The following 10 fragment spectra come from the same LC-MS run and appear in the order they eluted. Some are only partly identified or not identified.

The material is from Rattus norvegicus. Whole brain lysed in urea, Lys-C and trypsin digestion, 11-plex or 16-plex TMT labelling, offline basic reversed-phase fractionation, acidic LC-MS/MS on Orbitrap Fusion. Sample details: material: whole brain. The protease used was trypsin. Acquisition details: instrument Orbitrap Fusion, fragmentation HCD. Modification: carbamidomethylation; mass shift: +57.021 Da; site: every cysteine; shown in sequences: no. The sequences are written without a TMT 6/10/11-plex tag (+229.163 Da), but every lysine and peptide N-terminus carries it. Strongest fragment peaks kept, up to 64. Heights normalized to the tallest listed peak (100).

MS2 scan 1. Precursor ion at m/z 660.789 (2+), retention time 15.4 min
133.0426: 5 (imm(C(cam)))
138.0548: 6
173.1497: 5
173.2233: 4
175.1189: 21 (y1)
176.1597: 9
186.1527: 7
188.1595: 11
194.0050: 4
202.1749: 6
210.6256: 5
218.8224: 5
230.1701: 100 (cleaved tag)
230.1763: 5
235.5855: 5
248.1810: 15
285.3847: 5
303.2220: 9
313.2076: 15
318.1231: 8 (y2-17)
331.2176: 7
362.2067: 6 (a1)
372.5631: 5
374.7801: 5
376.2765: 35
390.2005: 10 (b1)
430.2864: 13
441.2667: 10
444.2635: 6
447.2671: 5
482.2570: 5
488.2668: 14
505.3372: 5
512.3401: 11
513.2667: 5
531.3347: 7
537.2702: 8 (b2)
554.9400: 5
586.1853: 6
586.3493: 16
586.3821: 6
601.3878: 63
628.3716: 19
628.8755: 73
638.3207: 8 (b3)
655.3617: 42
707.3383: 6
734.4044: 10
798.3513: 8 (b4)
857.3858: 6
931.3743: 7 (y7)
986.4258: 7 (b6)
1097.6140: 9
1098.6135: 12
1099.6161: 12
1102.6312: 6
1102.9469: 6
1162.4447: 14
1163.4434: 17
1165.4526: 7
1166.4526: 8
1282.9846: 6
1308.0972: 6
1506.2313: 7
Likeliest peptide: CFTCSTCR - 75%

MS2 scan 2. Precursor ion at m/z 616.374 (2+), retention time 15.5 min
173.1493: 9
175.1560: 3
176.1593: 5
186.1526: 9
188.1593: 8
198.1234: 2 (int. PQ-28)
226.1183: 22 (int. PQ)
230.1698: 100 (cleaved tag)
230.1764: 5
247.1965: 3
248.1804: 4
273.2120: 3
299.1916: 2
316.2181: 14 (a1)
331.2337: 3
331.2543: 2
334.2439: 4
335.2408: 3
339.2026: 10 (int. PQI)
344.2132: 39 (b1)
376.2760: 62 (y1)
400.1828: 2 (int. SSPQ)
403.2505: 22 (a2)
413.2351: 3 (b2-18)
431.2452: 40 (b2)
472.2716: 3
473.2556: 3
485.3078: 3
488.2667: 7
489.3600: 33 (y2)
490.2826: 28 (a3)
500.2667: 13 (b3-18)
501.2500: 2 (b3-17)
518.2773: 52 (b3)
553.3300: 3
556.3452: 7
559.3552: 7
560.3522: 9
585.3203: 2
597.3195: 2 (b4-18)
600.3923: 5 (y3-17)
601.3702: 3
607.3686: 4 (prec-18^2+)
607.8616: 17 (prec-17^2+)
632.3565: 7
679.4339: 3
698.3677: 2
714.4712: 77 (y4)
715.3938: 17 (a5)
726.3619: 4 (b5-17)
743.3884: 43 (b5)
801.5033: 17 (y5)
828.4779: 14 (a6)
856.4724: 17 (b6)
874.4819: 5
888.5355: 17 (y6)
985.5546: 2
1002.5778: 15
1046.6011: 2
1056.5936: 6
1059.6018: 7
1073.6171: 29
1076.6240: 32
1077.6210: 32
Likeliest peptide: NSSPQIK - 75%

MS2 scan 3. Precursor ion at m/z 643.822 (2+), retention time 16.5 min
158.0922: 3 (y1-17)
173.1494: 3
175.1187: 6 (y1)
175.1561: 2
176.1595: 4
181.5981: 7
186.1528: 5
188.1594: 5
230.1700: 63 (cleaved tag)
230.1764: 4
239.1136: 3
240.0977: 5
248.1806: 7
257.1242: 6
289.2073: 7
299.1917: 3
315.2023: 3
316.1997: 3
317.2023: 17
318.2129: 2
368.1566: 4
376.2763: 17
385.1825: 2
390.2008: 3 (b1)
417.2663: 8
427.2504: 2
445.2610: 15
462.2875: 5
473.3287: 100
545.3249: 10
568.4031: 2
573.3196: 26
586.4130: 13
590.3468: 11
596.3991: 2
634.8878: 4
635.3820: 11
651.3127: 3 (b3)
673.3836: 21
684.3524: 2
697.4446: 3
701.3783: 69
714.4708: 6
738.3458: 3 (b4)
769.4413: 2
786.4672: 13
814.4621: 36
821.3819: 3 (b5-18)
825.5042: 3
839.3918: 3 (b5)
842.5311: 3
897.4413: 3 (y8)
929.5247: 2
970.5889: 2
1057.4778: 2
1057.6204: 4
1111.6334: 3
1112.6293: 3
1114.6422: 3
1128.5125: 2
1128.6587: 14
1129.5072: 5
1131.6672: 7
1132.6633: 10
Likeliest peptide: CFNSTVSSR - 75%
Likely interfering peptide: SQQQLPK [z=2] - 376.2763 = y1, 445.2610 = b2, 473.3287 = y2, 573.3196 = b3, 586.4130 = y3, 701.3783 = b4, 714.4708 = y4, 814.4621 = b5, 842.5311 = y5, 970.5889 = y6

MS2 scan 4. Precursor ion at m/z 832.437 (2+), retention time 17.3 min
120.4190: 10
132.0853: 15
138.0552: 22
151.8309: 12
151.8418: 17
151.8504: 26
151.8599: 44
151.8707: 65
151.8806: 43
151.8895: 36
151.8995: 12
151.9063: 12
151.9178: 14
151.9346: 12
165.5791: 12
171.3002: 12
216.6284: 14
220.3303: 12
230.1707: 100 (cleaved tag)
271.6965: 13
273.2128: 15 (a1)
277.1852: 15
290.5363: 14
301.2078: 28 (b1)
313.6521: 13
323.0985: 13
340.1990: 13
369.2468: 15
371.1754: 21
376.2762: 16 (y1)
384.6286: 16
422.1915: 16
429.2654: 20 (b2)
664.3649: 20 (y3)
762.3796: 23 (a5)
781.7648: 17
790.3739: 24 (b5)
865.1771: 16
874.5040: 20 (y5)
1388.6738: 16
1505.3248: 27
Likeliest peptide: AQNSCPICQK - 70%

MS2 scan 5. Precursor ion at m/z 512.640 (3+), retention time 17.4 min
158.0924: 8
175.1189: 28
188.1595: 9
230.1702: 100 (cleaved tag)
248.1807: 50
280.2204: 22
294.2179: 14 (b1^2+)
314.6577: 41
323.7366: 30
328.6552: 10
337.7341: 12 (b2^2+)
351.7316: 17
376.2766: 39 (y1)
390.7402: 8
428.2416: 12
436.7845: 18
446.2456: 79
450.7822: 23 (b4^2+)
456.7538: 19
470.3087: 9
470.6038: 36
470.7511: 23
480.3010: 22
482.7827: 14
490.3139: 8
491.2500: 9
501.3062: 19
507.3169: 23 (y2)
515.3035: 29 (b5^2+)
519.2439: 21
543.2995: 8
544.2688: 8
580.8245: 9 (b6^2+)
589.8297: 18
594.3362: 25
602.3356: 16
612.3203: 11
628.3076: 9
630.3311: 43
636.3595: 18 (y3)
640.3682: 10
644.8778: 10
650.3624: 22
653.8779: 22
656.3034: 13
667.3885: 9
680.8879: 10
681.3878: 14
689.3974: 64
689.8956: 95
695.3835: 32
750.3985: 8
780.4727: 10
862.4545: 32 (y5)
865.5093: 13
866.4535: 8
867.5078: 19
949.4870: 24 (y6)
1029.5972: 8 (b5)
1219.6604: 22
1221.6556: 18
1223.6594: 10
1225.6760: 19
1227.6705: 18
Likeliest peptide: KSPEEMK - 70%

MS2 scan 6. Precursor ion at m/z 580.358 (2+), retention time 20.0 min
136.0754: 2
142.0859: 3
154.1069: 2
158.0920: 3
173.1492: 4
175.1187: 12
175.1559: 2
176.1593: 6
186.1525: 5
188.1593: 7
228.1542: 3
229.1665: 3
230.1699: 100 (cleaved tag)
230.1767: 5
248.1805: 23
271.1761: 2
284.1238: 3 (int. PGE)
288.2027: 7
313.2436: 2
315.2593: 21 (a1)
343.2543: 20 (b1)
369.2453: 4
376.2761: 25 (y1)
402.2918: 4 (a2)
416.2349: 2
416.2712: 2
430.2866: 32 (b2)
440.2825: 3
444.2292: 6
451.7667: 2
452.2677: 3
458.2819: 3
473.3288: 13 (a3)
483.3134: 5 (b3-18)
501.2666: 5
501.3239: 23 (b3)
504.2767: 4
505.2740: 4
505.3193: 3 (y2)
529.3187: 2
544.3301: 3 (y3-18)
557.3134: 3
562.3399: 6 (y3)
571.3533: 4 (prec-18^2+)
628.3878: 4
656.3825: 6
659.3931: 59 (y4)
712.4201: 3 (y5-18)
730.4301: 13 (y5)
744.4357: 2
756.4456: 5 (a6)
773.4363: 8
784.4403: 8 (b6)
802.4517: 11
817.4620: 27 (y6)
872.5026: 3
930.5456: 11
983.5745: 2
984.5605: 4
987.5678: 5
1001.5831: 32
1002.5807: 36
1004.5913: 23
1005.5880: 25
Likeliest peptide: ISAPGEK - 35%; or ISAGPEK - 25%
These differ by one swap of neighbours.

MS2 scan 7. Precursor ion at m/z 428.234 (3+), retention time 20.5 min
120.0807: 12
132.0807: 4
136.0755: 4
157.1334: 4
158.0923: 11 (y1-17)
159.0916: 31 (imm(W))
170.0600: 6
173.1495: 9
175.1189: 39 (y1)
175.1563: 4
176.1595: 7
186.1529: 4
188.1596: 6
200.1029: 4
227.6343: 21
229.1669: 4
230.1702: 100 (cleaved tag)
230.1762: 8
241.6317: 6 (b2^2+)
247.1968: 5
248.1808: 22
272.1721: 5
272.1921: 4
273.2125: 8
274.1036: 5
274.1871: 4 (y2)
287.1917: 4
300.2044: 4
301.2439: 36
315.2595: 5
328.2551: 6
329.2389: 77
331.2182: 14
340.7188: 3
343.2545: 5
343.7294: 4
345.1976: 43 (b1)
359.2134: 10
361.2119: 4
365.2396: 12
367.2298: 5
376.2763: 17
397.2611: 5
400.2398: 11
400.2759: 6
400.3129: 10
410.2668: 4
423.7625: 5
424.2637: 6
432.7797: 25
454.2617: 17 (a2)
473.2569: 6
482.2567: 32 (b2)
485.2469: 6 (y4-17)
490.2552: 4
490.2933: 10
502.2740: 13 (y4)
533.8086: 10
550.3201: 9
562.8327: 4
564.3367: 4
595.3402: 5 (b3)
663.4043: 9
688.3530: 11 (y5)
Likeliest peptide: DHLWNNVR - 75%

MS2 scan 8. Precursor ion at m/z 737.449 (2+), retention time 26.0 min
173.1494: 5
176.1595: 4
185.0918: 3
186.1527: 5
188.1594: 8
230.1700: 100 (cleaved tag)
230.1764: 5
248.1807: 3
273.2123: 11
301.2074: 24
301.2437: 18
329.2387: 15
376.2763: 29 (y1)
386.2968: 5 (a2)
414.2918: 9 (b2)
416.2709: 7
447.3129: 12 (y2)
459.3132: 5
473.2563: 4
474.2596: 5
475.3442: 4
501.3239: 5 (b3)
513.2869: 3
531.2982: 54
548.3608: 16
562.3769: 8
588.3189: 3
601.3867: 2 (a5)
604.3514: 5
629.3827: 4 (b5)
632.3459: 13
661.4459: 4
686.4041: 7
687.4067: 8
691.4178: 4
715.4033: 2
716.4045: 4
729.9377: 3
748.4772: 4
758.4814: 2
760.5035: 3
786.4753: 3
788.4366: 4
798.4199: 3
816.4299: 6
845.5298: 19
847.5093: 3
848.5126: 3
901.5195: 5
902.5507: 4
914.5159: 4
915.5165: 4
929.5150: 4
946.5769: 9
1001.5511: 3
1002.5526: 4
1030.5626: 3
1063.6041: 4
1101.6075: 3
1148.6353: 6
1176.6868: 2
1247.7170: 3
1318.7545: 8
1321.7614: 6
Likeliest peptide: IASGARGNAAK - 65%
Likely interfering peptide: AISQGVESVK [z=2] - 475.3442 = y2, 562.3769 = y3, 686.4041 = b5, 691.4178 = y4, 847.5093 = y6, 914.5159 = b7, 1001.5511 = b8

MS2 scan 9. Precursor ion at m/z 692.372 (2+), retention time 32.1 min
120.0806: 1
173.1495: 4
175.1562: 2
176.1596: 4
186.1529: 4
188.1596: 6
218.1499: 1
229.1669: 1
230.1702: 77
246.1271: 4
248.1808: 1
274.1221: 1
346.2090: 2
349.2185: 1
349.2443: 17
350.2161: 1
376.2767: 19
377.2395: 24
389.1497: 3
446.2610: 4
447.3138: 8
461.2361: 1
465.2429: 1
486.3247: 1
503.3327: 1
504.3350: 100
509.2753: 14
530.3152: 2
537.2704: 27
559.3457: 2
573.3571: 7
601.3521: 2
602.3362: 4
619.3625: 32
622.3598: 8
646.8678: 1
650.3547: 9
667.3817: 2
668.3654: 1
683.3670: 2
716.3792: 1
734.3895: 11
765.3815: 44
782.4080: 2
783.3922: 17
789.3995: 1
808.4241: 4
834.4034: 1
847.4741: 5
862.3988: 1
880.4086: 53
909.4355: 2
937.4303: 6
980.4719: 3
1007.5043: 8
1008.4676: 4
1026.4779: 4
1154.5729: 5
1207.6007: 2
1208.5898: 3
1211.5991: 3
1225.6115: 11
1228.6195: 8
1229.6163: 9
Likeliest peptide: no confident match

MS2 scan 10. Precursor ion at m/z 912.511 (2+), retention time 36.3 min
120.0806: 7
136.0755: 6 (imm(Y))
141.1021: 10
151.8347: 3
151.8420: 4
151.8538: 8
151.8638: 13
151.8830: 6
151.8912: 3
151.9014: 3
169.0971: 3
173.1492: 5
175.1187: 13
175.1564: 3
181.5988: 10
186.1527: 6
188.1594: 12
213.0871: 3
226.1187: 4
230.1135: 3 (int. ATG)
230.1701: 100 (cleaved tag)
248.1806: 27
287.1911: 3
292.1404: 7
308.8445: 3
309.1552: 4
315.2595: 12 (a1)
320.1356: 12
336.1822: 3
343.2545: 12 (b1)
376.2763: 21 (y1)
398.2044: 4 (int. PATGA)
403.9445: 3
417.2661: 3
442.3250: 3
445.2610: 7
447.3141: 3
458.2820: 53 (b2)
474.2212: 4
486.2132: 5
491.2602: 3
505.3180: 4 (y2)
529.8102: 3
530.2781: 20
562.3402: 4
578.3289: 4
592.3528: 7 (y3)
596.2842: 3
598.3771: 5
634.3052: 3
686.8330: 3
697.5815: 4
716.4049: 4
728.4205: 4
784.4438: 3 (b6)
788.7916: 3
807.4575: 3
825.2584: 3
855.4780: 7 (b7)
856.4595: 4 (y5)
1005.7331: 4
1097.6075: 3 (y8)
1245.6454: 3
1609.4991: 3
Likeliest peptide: LDPATGALYTSEK - 98%
Formula: C76[13C]8H136N16[15N]2O26